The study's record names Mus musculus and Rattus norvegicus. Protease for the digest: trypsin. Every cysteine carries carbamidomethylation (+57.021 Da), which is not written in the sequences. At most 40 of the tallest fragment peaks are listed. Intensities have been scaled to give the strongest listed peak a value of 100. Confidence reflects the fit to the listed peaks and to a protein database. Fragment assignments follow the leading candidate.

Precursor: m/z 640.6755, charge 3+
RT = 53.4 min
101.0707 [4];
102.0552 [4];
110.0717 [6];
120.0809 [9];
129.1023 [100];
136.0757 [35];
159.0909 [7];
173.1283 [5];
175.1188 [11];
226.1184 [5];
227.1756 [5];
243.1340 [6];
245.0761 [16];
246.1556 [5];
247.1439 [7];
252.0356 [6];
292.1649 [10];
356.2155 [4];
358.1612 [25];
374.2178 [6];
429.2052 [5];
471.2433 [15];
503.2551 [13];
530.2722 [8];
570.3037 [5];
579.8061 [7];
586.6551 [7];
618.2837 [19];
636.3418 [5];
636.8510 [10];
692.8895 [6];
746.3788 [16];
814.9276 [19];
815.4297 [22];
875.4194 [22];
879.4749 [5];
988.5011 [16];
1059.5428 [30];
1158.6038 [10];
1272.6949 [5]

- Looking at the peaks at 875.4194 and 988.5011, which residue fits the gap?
  A gap of 113.0817 fits leucine or isoleucine (L/I), residue mass 113.0841.

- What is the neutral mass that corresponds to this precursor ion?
  1919.005 Da = 3 × (m/z − 1.00728).

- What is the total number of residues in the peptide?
  16 residues long.

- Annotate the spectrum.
  - 175.1188: y1 +R
- 246.1556: y2 +A
- 374.2178: y3 +Q
- 503.2551: y4 +E
- 618.2837: y5 +D
- 746.3788: y6 +K
- 875.4194: y7 +E
- 988.5011: y8 +L
- 1059.5428: y9 +A
- 530.2722: y9 2+
- 1158.6038: y10 +V
- 579.8061: y10 2+
- 636.3418: y11 2+ +L
- 692.8895: y12 2+ +I
- 814.9276: y14 2+ +DE
- 292.1649: b2 +YK
- 429.2052: y7-H2O 2+
- 227.1756: IL internal
- 243.1340: EI internal
- 245.0761: DE internal
- 356.2155: EIL internal
- 358.1612: DEI internal
- 471.2433: DEIL internal
- 101.0707: imm. Q
- 102.0552: imm. E
- 136.0757: imm. Y
- 815.4297: y14 2+ isotope

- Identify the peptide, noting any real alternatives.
  YKDEILVALEKDEQAR
Match confidence: 99%

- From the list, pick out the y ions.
  y1, y2, y3, y4, y5, y6, y7, y8, y9, y10, y11, y12 and y14.

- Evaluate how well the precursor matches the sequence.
  Taking 640.6739 as the calculated m/z, the error equals +2.4 ppm.

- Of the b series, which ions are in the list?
  b2.

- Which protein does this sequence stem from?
  Plexin-A1 (Plxna1, P70206, Mus musculus), residues 1860 to 1875; it is shared, with other genes numbering 1.